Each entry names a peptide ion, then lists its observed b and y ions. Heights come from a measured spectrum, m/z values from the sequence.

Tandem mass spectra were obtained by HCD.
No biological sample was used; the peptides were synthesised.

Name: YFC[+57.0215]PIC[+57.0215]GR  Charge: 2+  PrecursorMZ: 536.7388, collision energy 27
232.14 <4%> <y(2)>
301.66 <6%> <y(5)^2>
311.14 <21%> <b(2)>
381.67 <41%> <y(6)^2>
392.17 <6%> <y(3)>
455.21 <2%> <y(7)^2>
471.17 <16%> <b(3)>
505.26 <5%> <y(4)>
602.31 <100%> <y(5)>
762.34 <65%> <y(6)>
909.41 <7%> <y(7)>

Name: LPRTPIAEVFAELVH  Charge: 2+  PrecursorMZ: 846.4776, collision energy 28
156.08 <100%> <y(1)>
255.15 <28%> <y(2)>
368.23 <7%> <y(3)>
489.29 <7%> <b(9)^2>
497.27 <3%> <y(4)>
562.83 <10%> <b(10)^2>
598.35 <17%> <b(11)^2>
662.87 <38%> <b(12)^2>
663.36 <17%> <y(12)^2>
719.41 <10%> <b(13)^2>
768.94 <3%> <b(14)^2>
878.51 <7%> <b(8)>
977.58 <10%> <b(9)>
1124.65 <3%> <b(10)>
1195.68 <3%> <b(11)>
1324.73 <17%> <b(12)>
1325.71 <7%> <y(12)>
1437.81 <17%> <b(13)>
1536.88 <38%> <b(14)>

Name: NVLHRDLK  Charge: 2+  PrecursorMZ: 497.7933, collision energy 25
147.11 <15%> <y(1)>
214.12 <38%> <b(2)>
260.20 <79%> <y(2)>
327.20 <14%> <b(3)>
368.20 <4%> <b(6)^2>
391.24 <38%> <y(6)^2>
424.74 <10%> <b(7)^2>
440.77 <11%> <y(7)^2>
531.32 <6%> <y(4)>
620.36 <4%> <b(5)>
668.38 <43%> <y(5)>
735.39 <100%> <b(6)>
781.47 <54%> <y(6)>
848.47 <18%> <b(7)>